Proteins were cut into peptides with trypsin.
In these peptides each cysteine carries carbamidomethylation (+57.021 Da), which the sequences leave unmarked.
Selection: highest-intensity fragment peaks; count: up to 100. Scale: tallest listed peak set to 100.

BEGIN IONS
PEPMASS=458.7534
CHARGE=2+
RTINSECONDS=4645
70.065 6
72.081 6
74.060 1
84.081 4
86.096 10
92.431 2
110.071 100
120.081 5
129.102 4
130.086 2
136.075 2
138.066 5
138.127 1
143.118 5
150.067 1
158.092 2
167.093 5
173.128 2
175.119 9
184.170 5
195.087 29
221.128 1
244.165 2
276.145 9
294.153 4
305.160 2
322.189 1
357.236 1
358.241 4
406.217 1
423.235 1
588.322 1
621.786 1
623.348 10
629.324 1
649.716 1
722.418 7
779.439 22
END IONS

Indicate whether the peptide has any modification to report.
No, nothing to report.

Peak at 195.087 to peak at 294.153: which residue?
Spacing 99.066 -> valine (V), residue mass 99.068.

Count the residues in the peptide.
It contains 8 residues.

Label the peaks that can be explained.
imm(V)	72.08
imm(T)	74.06
imm(L/I)	86.10
imm(H)	110.07
imm(F)	120.08
y1-17	158.09
a2	167.09
y1	175.12
b2	195.09
b3-18	276.15
b3	294.15
y2-17	305.16
y2	322.19
y3	423.24
y5	623.35
y6	722.42
y7	779.44

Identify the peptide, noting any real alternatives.
HGVSLTFR
Estimated probability: 99%
Also possible: none in contention